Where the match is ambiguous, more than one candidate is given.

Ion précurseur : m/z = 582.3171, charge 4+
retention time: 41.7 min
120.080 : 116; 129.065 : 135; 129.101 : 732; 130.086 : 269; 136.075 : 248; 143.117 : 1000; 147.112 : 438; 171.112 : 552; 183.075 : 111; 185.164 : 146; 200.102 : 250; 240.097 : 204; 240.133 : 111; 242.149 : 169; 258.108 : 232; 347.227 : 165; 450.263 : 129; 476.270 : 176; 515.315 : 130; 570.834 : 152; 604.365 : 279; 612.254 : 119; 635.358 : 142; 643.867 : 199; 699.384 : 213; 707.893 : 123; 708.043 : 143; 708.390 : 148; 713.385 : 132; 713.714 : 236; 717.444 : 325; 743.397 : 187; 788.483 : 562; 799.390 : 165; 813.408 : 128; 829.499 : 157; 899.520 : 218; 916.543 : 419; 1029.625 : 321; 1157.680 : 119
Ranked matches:
  VAQEKDQLQEQLQALKESLK (secure)
Calculated mass: 2325.2540 Da | Error: -6.3 ppm | Explained intensity: 80% | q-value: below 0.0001 | From protein: Nuclear mitotic apparatus protein 1 (NUMA1, Q14980) | Residues: 693-712 | Neutral mass: 2325.239 Da
Peak labels:
143.12 → a2
129.10 → y1-H2O
788.48 → y7
171.11 → b2
147.11 → y1
916.54 → y8
717.44 → y6
1029.63 → y9
604.37 → y5
130.09 → y1-NH3
200.10 → internal AQ
258.11 → internal QE
899.52 → y8-NH3
699.38 → y12-NH3++
240.10 → internal QE-H2O
643.87 → y11++
476.27 → y4
242.15 → internal QL
799.39 → b7
347.23 → y3
570.83 → y10-NH3++
708.39 → y12++ isotope
635.36 → y11-NH3++
515.32 → y9++
450.26 → y8-NH3++
707.89 → y12++
1157.68 → y10

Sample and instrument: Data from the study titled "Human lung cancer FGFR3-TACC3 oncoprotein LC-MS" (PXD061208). The material is from Homo sapiens. Experimental condition: strain: A549; material: cell lysate immunoprecipitate; extract: anti-FLAG immunoprecipitation. The protease here was trypsin. Spectra were acquired by HCD fragmentation; the instrument was Orbitrap Exploris 480.